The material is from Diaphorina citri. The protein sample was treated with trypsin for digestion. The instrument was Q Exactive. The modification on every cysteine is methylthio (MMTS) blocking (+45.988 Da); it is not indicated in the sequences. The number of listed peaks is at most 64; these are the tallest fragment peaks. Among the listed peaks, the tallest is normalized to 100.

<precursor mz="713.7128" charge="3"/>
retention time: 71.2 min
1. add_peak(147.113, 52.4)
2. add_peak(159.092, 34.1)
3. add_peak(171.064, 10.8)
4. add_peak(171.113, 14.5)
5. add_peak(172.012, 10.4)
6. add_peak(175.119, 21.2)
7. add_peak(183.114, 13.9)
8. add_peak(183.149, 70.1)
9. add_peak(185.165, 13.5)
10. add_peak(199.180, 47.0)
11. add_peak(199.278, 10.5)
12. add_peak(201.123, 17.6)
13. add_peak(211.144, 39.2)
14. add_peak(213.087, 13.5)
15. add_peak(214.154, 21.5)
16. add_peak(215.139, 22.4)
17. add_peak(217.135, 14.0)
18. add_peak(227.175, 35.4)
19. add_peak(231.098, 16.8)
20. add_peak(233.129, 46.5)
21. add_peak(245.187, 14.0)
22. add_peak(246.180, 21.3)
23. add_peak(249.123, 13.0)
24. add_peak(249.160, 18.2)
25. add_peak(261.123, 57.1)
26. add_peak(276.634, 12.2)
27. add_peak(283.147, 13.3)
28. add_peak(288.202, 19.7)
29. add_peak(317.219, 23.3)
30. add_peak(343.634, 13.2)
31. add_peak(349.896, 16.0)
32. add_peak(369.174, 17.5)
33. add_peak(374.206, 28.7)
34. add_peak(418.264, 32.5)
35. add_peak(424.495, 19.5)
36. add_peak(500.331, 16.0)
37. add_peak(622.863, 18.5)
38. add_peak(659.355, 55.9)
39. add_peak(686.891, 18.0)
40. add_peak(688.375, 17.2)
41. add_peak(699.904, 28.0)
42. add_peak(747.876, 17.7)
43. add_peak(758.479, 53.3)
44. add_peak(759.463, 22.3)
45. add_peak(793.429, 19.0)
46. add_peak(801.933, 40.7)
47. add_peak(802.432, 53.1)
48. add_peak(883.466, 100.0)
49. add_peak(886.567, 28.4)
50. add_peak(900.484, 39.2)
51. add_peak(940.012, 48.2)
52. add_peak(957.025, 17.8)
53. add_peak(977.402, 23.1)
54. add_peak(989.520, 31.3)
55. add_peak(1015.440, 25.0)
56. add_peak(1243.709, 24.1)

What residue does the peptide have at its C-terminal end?
The residue is lysine (K).

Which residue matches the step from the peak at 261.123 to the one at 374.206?
Gap: 113.083 | Match: leucine or isoleucine (L/I) | Residue mass: 113.084

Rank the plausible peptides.
YPLYTEEEDIKNILTAVK (0.99)

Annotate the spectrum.
147.113 = y1, 171.113 = internal-AV, 183.149 = internal-PL-CO, 199.180 = internal-IL-CO, 201.123 = y4-NH3^2+, 211.144 = internal-PL, 213.087 = internal-TE-H2O, 215.139 = internal-LT, 227.175 = internal-IL, 231.098 = internal-TE, 233.129 = a2, 246.180 = y2, 261.123 = b2, 317.219 = y3, 374.206 = b3, 418.264 = y4, 500.331 = y9^2+, 659.355 = y17^3+, 686.891 = y12^2+, 758.479 = y7, 793.429 = y14-NH3^2+, 801.933 = y14^2+, 802.432 = y14^2+ M+1, 883.466 = y15^2+, 886.567 = y8, 940.012 = y16^2+, 1243.709 = y11